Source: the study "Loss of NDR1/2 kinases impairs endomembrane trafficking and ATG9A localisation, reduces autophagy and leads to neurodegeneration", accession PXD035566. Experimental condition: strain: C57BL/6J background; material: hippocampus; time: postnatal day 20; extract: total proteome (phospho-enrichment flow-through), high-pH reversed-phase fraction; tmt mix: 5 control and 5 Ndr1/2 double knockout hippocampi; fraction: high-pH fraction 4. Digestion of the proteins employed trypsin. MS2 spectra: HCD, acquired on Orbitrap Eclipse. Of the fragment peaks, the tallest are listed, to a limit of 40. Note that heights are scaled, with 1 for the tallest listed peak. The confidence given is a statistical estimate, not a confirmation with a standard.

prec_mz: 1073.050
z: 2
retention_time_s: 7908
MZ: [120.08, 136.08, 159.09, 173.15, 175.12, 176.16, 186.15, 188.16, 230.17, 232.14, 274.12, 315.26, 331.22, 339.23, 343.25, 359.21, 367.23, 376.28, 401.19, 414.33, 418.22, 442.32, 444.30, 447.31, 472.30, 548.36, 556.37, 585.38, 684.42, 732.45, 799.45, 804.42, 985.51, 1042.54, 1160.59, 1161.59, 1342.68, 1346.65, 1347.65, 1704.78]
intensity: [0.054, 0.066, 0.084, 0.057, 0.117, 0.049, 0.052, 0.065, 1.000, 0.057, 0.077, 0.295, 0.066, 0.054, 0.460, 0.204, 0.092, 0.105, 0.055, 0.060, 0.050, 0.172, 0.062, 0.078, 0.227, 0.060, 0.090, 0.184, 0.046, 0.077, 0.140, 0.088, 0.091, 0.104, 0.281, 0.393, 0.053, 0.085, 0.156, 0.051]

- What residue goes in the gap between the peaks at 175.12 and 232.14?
  Peak-to-peak difference 57.02; matches glycine (G), residue mass 57.02.

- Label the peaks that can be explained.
  175.12 y1; 232.14 y2; 418.22 y3; 804.42 y6; 1160.59 y10; 1346.65 y12; 343.25 b1; 442.32 b2; 556.37 b3; 684.42 b4; 799.45 b5; 985.51 b7; 1042.54 b8; 401.19 y3-NH3; 315.26 a1; 414.33 a2; 274.12 int. IC[Carbamidomethyl]; 159.09 imm(W); 230.17 intact tag; 1161.59 y10 iso1

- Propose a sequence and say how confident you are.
  [TMT6plex]-LVNQDADGIGEIC[Carbamidomethyl]LWGR 99%

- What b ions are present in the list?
  b1, b2, b3, b4, b5, b7 and b8.

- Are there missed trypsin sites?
  No missed sites.

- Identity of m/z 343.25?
  You are looking at b1 at m/z 343.25, which corresponds to the first residue (L), charge 1+.

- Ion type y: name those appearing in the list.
  y1, y2, y3, y6, y10 and y12.